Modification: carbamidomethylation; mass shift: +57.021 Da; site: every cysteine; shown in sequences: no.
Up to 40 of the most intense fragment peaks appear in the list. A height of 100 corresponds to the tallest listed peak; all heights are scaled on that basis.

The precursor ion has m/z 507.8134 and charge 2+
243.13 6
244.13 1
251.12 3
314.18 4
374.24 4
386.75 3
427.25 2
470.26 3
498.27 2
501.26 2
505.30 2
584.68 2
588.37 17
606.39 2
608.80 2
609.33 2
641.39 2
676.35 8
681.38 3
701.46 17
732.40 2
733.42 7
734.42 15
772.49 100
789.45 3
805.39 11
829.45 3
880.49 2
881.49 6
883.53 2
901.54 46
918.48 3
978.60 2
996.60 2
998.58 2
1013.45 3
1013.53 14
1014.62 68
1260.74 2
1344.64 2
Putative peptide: IEALK[+86.0368]NLK
Match probability: 90%
Precursor mass error: +0.1 ppm
Intensity explained: 71%
Backbone bonds with an ion: 5 of 7
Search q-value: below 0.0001
Precursor neutral mass: 1013.612 Da
Order not shown by the fragments: N6-K8
Interpreted peaks: b2 at 243.13 | b3 at 314.18 | y3 at 374.24 | y6(2+) at 386.75 | b4 at 427.25 | y4 at 588.37 | b5 at 641.39 | y5 at 701.46 | y6 at 772.49 | y7-H2O at 883.53 | y7 at 901.54 | p at 1014.62

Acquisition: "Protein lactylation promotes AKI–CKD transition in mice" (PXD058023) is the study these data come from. The sample was prepared from Mus musculus. Digested with trypsin. Acquisition was done on timsTOF Pro. Where isotope peaks gave a fragment's charge, it was converted to its singly charged m/z.